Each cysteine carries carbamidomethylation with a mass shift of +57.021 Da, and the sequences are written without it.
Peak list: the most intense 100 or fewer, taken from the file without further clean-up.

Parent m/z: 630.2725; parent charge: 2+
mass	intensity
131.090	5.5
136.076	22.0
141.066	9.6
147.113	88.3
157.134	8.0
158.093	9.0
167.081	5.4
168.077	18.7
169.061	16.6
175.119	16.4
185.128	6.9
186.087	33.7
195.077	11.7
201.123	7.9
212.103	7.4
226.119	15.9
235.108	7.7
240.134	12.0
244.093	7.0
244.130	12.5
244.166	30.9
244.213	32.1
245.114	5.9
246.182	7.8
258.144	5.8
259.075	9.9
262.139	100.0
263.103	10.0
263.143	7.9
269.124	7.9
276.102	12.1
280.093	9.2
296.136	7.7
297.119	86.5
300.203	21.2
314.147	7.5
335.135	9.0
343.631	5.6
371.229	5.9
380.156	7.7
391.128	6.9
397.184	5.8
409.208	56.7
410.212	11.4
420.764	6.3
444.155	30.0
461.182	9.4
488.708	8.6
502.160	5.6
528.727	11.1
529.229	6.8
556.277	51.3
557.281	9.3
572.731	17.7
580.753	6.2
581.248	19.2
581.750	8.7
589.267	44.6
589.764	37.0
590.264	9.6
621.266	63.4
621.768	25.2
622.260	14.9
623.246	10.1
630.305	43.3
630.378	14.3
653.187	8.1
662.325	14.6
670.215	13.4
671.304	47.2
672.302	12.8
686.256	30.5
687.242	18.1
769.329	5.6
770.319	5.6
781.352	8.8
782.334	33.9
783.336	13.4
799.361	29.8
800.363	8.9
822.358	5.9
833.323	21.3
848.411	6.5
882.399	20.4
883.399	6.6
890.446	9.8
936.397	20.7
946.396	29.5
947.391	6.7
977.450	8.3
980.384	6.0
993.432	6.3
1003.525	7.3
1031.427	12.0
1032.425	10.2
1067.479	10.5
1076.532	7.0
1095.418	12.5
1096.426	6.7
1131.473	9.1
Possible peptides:
- QGQM(ox)QDFFDK 99%
Elemental formula: C54H78N14O19S; Explained intensity: 61%; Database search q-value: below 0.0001; Precursor neutral mass: 1258.530 Da
What each peak is: 147.113 y1, 158.093 a2, 168.077 b2-H2O, 169.061 b2-NH3, 186.087 b2, 235.108 DF-CO internal, 244.093 QD internal, 244.130 y2-H2O, 245.114 y2-NH3, 262.139 y2, 263.103 DF internal, 263.143 y2 isotope, 276.102 QM(ox) internal, 296.136 b3-H2O, 297.119 b3-NH3, 314.147 b3, 391.128 M(ox)QD internal, 397.184 b4-CH4SO, 409.208 y3, 410.212 y3 isotope, 444.155 b4-NH3, 461.182 b4, 528.727 y8-H2O++, 529.229 y8-H2O++ isotope, 556.277 y4, 557.281 y4 isotope, 621.266 p-H2O++, 621.768 p-H2O++ isotope, 671.304 y5, 672.302 y5 isotope, 686.256 b6-H2O, 687.242 b6-NH3, 781.352 y6-H2O, 782.334 y6-NH3, 783.336 y6-NH3 isotope, 799.361 y6, 800.363 y6 isotope, 833.323 b7-H2O, 882.399 y7-CH4SO, 883.399 y7-CH4SO isotope, 946.396 y7, 947.391 y7 isotope, 980.384 b8-H2O, 1067.479 y9-CH4SO, 1095.418 b9-H2O, 1096.426 b9-H2O isotope, 1131.473 y9

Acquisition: Source species: Entamoeba histolytica HM-1:IMSS. The protease here was trypsin. The data come from Orbitrap Fusion Lumos.